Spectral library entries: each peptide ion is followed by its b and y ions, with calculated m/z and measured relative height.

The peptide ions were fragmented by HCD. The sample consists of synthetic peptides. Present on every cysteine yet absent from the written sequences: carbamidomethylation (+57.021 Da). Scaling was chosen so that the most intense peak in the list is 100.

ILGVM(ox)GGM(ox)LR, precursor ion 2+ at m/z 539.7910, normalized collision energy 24
175.119	3	y1
227.175	41	b2
284.197	19	b3
288.203	3	y2
348.662	22	y6^2+
383.265	13	b4
398.196	8	y7^2+
426.707	35	y8^2+
483.249	49	y9^2+
492.260	5	y4
530.301	9	b5
549.281	30	y5
696.317	57	y6
795.385	8	y7
852.407	100	y8
965.491	5	y9

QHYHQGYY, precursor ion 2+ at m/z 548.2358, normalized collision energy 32
182.081	100	y1
266.125	33	b2
283.627	7	b4^2+
345.145	42	y2
376.167	23	b6^2+
402.166	6	y3
429.188	39	b3
457.699	13	b7^2+
484.206	15	y7^2+
530.225	12	y4
566.247	24	b4
667.283	17	y5
751.327	15	b6
830.347	24	y6
967.406	6	y7

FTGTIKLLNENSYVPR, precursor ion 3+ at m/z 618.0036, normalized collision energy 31
175.119	14	y1
249.123	80	b2
272.172	100	y2
306.145	2	b3
311.171	2	y5^2+
371.240	48	y3
407.193	7	b4
520.277	4	b5
534.303	55	y4
559.316	2	b10^2+
621.336	66	y5
648.372	2	b6
659.854	4	b12^2+
666.867	30	y11^2+
723.409	14	y12^2+
735.378	50	y6
761.456	11	b7
773.933	5	y13^2+
802.444	77	y14^2+
852.968	34	y15^2+
864.421	21	y7
874.540	7	b8
978.464	32	y8
988.583	5	b9
1091.548	30	y9
1117.625	4	b10
1204.632	27	y10
1332.727	7	y11

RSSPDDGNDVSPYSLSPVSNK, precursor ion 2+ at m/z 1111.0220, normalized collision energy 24
147.113	4	y1
261.156	6	y2
331.172	4	b3
348.188	21	y3
543.252	40	b5
544.309	54	y5
631.341	37	y6
658.279	100	b6
831.457	11	y8
839.371	5	b16^2+
944.370	39	b9
1037.969	10	b20^2+
1043.439	27	b10
1091.573	31	y10
1130.471	44	b11
1178.605	18	y11
1277.674	32	y12
1390.587	14	b13
1563.765	54	y15
1590.703	19	b15
1677.735	31	b16
1873.856	11	b18